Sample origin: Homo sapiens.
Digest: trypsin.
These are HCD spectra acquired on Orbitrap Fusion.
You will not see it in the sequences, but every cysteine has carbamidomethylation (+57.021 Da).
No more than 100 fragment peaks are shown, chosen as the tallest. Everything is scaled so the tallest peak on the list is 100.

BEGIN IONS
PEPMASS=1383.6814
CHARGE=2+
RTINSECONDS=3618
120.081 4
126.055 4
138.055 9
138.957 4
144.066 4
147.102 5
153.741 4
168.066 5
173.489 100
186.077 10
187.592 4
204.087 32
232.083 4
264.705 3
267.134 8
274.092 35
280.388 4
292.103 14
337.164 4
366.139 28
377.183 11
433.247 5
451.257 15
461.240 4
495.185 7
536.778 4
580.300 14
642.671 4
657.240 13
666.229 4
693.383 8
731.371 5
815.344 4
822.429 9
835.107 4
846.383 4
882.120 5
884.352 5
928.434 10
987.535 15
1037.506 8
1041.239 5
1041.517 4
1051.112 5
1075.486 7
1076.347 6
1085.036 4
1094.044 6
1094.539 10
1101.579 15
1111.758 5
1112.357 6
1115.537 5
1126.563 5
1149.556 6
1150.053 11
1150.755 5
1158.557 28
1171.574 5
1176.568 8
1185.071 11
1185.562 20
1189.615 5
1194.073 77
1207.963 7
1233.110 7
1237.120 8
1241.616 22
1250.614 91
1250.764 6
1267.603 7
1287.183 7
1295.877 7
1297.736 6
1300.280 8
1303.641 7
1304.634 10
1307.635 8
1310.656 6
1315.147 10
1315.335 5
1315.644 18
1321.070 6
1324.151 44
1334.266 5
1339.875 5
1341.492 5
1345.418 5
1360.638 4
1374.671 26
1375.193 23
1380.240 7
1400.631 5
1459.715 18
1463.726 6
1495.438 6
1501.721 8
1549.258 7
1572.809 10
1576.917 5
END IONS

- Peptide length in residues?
  Residues: 24.

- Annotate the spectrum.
  267.13,y_2+
451.26,y_4+
580.30,y_5+
693.38,y_6+
822.43,y_7+
1307.64,y_11+
1463.73,y_13+
987.54,b_8+
1101.58,b_9+
1303.64,b_11+
1360.64,b_12+
1459.72,b_13+
1572.81,b_14+
1037.51,b_18++
1094.04,b_19++
1158.56,b_20++
1194.07,b_21++
1250.61,b_22++
1324.15,b_23++
433.25,y_4-H2O+
1171.57,b_10-NH3+
1085.04,b_19-H2O++
1149.56,b_20-H2O++
1150.05,b_20-NH3++
1185.07,b_21-H2O++
1185.56,b_21-NH3++
1241.62,b_22-H2O++
1315.15,b_23-H2O++
1315.64,b_23-NH3++
1374.67,precursor-H2O++
1375.19,precursor-NH3++
461.24,EALF internal
120.08,imm(F)
1094.54,b_19++ M+1
1304.63,b_11+ M+1

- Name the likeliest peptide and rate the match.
  TFFILHDINSDGVLDEQELEALFT 99%

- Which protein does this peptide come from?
  Nucleobindin-1 (NUCB1, Q02818), residues 247 to 270.

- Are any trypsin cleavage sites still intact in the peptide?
  There are none.

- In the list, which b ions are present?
  b8, b9, b11, b12, b13, b14, b18, b19, b20, b21, b22 and b23.